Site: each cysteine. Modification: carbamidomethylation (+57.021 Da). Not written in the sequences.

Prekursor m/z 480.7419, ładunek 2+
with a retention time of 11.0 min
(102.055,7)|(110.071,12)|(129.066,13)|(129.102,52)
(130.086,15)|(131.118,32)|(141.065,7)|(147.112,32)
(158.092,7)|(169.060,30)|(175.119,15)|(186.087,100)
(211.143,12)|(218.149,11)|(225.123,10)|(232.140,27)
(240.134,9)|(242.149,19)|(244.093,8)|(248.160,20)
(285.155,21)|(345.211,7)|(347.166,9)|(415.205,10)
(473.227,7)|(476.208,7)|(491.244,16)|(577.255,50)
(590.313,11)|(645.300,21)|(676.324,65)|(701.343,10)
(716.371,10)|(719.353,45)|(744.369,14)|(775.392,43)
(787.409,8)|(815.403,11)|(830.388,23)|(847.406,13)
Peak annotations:
- b2+, 186.087
- y6+, 676.324
- y5+, 577.255
- y7+, 775.392
- b2-NH3+, 169.060
- y2+, 232.140
- b3+, 285.155
- y1+, 175.119
- y3+, 347.166
- y4+, 476.208
- a2+, 158.092
- immonium E, 102.055
Plausible peptides:
1) GQVVTEDGR: 99%
Modifications: none | Chemical formula: C38H65N13O16 | Mass error: +2.1 ppm | Intensity explained: 45% | Bond coverage: 7 of 8 | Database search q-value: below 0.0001 | Protein: arginine--tRNA ligase (LOC116289578, A0A6P8HB84) | Position in protein: 416-424 | Measured neutral mass: 959.469 Da | Residues whose order the peaks leave open: G1-Q2

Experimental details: The origin of the sample is Actinia fragacea. The sample: material: nematocysts; extract: SDT buffer protein extract, trypsin digest. Proteins were subjected to digestion with trypsin. Mass spectrometer used: Q Exactive HF.